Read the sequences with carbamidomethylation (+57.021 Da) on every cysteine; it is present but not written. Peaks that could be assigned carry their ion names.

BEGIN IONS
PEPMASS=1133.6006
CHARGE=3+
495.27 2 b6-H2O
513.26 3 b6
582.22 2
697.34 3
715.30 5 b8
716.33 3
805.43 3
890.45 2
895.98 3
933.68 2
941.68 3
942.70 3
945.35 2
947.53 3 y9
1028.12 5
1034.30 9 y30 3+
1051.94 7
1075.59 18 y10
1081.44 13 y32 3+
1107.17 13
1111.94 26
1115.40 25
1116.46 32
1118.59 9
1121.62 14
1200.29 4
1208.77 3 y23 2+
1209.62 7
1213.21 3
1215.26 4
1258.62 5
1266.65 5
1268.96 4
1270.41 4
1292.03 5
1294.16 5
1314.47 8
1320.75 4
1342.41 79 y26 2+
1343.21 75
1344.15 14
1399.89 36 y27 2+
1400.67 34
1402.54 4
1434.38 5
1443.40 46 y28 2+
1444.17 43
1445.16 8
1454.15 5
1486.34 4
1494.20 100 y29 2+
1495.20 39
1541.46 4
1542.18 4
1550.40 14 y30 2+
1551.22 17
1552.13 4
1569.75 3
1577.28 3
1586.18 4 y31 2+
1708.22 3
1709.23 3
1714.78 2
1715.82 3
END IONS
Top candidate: GVAALTSDPAVQAIVLDTASDVLDKASSLIEEAK at M+1 (uncertain); alternatively GVAALTSDPAVQ[Deamidated]AIVLDTASDVLDKASSLIEEAK (outside chance)
Measured neutral mass: 3397.780 Da (M+1 peak)

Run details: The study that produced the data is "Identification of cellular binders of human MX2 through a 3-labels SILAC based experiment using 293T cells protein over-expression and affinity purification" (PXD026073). Species: Homo sapiens. Experimental condition: strain: 293T; material: cell lysate; extract: streptavidin affinity purification. The enzyme used for digestion was trypsin. For these measurements the instrument was LTQ Orbitrap Velos. Fragment tolerance: 0.5 m/z.